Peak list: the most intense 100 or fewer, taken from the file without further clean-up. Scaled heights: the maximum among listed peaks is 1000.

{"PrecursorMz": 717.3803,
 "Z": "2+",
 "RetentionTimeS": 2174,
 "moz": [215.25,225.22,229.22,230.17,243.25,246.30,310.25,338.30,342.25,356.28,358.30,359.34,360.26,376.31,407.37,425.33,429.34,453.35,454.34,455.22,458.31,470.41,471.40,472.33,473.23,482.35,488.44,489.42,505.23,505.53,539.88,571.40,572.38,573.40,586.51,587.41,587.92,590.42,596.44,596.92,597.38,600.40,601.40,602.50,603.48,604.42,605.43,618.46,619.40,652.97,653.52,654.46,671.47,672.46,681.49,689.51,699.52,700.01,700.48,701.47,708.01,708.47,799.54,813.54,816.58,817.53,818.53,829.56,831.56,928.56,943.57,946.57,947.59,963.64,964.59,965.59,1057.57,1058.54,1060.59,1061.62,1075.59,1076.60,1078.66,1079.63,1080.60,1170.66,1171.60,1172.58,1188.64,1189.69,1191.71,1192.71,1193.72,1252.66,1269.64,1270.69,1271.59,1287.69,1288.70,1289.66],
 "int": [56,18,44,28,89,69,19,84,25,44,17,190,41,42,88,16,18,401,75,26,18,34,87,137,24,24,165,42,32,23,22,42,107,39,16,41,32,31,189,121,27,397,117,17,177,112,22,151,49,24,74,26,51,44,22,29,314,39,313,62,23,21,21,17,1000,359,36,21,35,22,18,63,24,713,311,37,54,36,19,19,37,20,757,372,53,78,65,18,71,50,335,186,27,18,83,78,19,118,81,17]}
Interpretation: ELLDFVNDEIVK
Probability correct: 99%
Alternative assignments: none
Backbone bonds with an ion: 10 of 11
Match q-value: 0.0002
From protein: Extracellular solute-binding protein, family 3 (Blon_0747, B7GPX1)
Organism: Bifidobacterium longum
Neutral mass: 1432.746 Da
Ion assignments: {"215.25": "a2", "225.22": "b2-H2O", "229.22": "y2-NH3", "243.25": "b2", "246.30": "y2", "338.30": "b3-H2O", "342.25": "y3-NH3", "356.28": "b3", "359.34": "y3", "360.26": "y3 isotope", "453.35": "b4-H2O", "470.41": "y4-H2O", "471.40": "b4", "482.35": "y8++", "488.44": "y4", "489.42": "y4 isotope", "539.88": "y9++", "590.42": "a5", "596.44": "y10++", "600.40": "b5-H2O", "601.40": "b5-H2O isotope", "603.48": "y5", "618.46": "b5", "619.40": "b5 isotope", "652.97": "y11++", "689.51": "a6", "699.52": "b6-H2O", "708.47": "parent-H2O++", "799.54": "y7-NH3", "813.54": "b7-H2O", "816.58": "y7", "817.53": "y7 isotope", "831.56": "b7", "928.56": "b8-H2O", "963.64": "y8", "964.59": "y8 isotope", "1057.57": "b9-H2O", "1075.59": "b9", "1076.60": "b9 isotope", "1078.66": "y9", "1079.63": "y9 isotope", "1170.66": "b10-H2O", "1188.64": "b10", "1189.69": "b10 isotope", "1191.71": "y10", "1192.71": "y10 isotope", "1269.64": "b11-H2O", "1287.69": "b11", "1288.70": "b11 isotope"}

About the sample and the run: Species listed for the study: Bifidobacterium longum subsp. infantis and Bifidobacterium longum subsp. infantis ATCC 15697 = JCM 1222 = DSM 20088. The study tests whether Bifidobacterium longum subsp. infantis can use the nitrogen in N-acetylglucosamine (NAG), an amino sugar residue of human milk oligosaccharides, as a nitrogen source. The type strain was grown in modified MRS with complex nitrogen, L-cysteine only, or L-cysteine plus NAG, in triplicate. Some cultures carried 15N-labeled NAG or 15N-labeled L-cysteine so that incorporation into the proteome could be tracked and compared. Mid-exponential cell pellets, PBS-washed, lysed in SDS and sonicated; S-Trap reduction, alkylation and trypsin digestion; ZipTip C18 cleanup; Easy-nLC 1000 nanoLC on Orbitrap Fusion, label-free, PEAKS search with 15N as a variable modification. Experimental condition: strain: ATCC 15697 (UMA 272); material: cells; medium: modified MRS with L-cysteine 0.03% only; time: mid-exponential phase. Peptides were generated by digestion with trypsin. Spectra were acquired on Orbitrap Fusion. Fragment masses are of low resolution, good to about 0.5 m/z.